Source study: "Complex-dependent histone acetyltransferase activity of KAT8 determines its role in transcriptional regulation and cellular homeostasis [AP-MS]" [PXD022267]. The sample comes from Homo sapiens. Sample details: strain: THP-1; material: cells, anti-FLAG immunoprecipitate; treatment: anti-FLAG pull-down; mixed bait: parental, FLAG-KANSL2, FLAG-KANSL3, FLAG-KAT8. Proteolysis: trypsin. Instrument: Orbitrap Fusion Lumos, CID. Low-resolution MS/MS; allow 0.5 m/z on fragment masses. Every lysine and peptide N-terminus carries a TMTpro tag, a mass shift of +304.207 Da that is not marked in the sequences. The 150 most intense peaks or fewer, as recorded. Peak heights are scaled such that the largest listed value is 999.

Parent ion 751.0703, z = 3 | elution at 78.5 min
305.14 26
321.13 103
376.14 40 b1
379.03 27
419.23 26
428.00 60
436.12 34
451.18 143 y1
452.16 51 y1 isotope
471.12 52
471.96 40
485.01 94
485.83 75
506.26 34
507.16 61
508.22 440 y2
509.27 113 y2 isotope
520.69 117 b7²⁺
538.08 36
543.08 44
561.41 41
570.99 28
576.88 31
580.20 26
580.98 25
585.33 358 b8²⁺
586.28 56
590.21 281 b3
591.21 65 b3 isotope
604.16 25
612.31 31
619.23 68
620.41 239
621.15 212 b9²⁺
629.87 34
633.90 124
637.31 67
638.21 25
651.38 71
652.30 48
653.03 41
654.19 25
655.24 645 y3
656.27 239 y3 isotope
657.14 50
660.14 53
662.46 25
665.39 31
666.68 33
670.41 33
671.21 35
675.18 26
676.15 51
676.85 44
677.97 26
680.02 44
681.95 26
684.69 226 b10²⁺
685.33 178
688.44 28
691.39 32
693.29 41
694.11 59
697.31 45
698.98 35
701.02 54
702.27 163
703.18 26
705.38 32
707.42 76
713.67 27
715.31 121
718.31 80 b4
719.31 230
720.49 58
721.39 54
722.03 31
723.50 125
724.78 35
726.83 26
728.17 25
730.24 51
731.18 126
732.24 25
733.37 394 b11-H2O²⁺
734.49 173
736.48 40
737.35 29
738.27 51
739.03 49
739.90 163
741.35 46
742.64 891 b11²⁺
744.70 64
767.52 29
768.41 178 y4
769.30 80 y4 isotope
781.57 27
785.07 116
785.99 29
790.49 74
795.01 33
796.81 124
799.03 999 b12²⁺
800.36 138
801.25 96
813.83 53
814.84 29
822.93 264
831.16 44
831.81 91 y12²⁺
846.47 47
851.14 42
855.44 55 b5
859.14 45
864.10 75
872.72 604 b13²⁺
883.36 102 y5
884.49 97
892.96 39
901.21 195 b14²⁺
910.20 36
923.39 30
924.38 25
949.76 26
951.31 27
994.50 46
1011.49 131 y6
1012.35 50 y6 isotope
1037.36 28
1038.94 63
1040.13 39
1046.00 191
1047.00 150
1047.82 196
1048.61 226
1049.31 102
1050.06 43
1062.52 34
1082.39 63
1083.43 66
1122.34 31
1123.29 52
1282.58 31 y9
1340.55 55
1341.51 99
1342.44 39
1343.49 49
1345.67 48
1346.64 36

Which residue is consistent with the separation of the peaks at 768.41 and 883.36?
Observed 114.95, residue mass 115.03, matched to aspartate (D).

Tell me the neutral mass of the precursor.
The expression (m/z − 1.00728) × 3 evaluates to 2250.189 Da.

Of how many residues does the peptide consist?
15 residues in total.

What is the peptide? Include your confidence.
AVDQHNAEAQDIFGK
Estimated confidence: 0.99

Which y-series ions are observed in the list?
y1, y2, y3, y4, y5, y6, y9 and y12.